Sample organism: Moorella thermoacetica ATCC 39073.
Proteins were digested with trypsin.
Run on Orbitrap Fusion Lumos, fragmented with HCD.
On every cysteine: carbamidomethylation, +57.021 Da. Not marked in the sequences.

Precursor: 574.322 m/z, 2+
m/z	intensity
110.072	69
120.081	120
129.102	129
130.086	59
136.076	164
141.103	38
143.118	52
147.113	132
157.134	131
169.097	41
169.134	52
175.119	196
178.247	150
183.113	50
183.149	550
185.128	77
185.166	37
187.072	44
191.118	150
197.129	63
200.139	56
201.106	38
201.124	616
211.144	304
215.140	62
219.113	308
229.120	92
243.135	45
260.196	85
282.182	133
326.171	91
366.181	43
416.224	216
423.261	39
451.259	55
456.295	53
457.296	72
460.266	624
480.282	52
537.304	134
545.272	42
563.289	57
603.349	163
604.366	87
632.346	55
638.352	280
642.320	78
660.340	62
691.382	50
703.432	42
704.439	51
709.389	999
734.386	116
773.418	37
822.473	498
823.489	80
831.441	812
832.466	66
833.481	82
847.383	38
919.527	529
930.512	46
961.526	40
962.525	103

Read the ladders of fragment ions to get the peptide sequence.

Since the precursor at m/z 574.322 has charge 2+, its neutral mass is 1146.629 Da.

y series from the C-terminal end, starting value H2O + H+ (19.018):
y1 147.113: +128.095 = K
y2 260.196: +113.083 = L/I
y3 423.261: +163.065 = Y
y4 480.282: +57.021 = G
y5 537.304: +57.022 = G
y6 638.352: +101.048 = T
y7 709.389: +71.037 = A
y8 822.473: +113.084 = L/I
y9 919.527: +97.054 = P
Taking the last y ion from MH+ leaves 228.11 = a gap that may be D + L/I, or E + V, or M + P (this step gives no order)

b series read N-terminus first; origin at a proton (1.007):
b2 229.120: +228.113 = a gap that may be D + L/I, or E + V, or M + P (this step gives no order)
b3 326.171: +97.051 = P

These singly charged ions give only part of the sequence: <228.113>PLATGGYLK. Any L could be I.

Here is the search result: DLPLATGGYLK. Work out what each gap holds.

- DL: calculated 228.111, observed 228.113
The peptide's calculated mass is 1146.628 Da.

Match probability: 0.99
Assigned peaks:
147.113	y1
260.196	y2
423.261	y3
480.282	y4
537.304	y5
638.352	y6
709.389	y7
822.473	y8
919.527	y9
460.266	y9(2+)
229.120	b2
326.171	b3
129.102	y1-H2O
130.086	y1-NH3
691.382	y7-H2O
451.259	y9-H2O(2+)
201.124	a2
157.134	internal LA-CO
183.149	internal LP-CO
185.128	internal LA
211.144	internal LP
282.182	internal PLA
136.076	imm(Y)